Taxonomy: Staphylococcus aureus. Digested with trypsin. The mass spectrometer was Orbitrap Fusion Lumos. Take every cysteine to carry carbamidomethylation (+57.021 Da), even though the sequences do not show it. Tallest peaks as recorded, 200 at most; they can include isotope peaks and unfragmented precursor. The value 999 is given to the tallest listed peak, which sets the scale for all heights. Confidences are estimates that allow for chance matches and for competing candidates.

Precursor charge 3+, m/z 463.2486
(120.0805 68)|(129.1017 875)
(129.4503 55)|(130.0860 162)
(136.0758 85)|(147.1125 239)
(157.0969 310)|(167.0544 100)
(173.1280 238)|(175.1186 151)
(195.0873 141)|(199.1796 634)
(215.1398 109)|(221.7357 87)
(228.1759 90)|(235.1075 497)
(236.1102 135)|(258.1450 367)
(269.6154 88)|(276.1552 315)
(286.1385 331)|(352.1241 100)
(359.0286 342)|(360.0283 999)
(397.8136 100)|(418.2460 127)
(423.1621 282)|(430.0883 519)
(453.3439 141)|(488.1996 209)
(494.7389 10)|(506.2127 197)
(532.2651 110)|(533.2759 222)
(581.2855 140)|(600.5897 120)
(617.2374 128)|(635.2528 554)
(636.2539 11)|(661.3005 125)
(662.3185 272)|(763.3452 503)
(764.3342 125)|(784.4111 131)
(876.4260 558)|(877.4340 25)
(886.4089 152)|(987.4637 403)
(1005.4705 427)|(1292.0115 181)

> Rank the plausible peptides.
LLGVEIKEDDEK
Confidence: 99%

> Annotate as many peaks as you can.
147.1125 [y1] | 276.1552 [y2] | 506.2127 [y4] | 635.2528 [y5] | 763.3452 [y6] | 876.4260 [y7] | 1005.4705 [y8] | 581.2855 [y10^2+] | 129.1017 [y1-H2O] | 130.0860 [y1-NH3] | 258.1450 [y2-H2O] | 488.1996 [y4-H2O] | 617.2374 [y5-H2O] | 987.4637 [y8-H2O] | 199.1796 [a2] | 286.1385 [internal-GVE] | 636.2539 [y5 13C] | 877.4340 [y7 13C]